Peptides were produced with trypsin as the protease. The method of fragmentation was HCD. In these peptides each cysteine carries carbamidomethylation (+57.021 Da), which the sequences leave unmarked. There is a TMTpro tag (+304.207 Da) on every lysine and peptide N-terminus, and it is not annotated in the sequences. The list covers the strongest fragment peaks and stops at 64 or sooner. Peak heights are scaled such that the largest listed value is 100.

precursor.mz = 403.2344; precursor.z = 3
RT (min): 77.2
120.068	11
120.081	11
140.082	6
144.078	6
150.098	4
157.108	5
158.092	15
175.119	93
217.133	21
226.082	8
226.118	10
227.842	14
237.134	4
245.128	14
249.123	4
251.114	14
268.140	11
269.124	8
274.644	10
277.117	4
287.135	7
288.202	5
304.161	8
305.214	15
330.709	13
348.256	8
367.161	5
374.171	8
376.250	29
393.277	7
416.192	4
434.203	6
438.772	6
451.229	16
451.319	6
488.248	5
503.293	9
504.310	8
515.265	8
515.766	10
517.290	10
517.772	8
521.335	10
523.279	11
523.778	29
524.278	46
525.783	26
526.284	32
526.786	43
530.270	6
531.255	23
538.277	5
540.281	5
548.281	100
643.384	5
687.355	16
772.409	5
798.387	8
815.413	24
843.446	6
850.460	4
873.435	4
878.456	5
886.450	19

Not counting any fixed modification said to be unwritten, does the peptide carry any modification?
No, none to report.

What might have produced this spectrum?
AQRPFER
Match confidence: almost certain, 99%

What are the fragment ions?
120.081,imm(F)
157.108,y1-H2O
158.092,y1-NH3
175.119,y1
217.133,internal-PF-CO
226.118,y3²⁺
245.128,internal-PF
249.123,internal-FE-CO
274.644,y4²⁺
277.117,internal-FE
287.135,y2-NH3
304.161,y2
305.214,tag ion
330.709,b3²⁺
348.256,a1
374.171,internal-PFE
376.250,b1
434.203,y3-NH3
451.229,y3
504.310,b2
517.290,b6²⁺
530.270,y4-H2O
531.255,y4-NH3
548.281,y4
643.384,b3-NH3
687.355,y5-NH3
815.413,y6-NH3